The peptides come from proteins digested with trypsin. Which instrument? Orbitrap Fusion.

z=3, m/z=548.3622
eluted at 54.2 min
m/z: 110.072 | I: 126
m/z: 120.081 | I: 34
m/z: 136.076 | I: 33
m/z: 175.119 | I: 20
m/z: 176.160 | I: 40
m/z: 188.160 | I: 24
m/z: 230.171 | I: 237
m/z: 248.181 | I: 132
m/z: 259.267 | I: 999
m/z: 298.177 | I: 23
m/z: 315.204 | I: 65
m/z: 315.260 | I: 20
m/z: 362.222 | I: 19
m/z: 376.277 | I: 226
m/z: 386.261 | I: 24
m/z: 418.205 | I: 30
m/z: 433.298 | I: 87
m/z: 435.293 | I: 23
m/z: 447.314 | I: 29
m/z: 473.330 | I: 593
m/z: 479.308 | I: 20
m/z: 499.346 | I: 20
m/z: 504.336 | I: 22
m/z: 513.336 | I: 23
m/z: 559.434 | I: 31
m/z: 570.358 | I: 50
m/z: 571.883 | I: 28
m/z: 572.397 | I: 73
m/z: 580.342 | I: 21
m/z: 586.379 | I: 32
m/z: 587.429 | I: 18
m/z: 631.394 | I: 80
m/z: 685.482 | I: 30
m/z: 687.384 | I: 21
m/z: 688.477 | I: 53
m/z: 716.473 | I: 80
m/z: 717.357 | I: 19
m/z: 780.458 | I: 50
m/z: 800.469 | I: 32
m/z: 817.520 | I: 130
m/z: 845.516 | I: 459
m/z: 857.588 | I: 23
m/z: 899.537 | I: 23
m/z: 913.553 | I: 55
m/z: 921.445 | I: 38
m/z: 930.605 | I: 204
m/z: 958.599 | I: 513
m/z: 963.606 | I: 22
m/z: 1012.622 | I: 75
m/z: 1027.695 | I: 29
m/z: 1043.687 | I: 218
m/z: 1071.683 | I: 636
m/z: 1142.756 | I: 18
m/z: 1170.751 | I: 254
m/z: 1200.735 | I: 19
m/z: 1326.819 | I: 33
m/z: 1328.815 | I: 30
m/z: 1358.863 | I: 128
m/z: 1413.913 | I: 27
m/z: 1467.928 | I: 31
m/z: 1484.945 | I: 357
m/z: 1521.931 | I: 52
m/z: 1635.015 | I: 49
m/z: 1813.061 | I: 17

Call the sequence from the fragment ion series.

The precursor's neutral mass is 1642.065 Da, given m/z 548.3622 and charge 3+.

In the y series, reading runs from the C-terminus and begins at water plus a proton (19.018):
y1 376.277: +357.259 = K(+229.16)
y2 473.330: +97.053 = P
y3 572.397: +99.067 = V
y4 685.482: +113.085 = L/I
Last y ion to whole peptide (MH+): 957.59 = an unresolved gap

Take a proton (1.007) as the start and read the b series from the N-terminus:
b1 587.429: +586.422 = K(+229.16) with the terminal +229.16
b2 716.473: +129.044 = E
b3 845.516: +129.043 = E
b4 958.599: +113.083 = L/I
b5 1071.683: +113.084 = L/I
b6 1170.751: +99.068 = V
MH+ minus water minus the last b ion: 454.31 = tentatively K(+229.16) + P, order unknown

We match the spectrum to [+229.1629]-K[+229.1629]EELLVPK[+229.1629], calculated mass 1642.064 Da. The mass differences alone cannot distinguish L from I.

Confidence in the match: 99%
Annotated peaks: 230.171 cleaved tag, 376.277 y1, 473.330 y2, 559.434 a1, 572.397 y3, 587.429 b1, 685.482 y4, 688.477 a2, 716.473 b2, 817.520 a3, 845.516 b3, 930.605 a4, 958.599 b4, 1043.687 a5, 1071.683 b5, 1142.756 a6, 1170.751 b6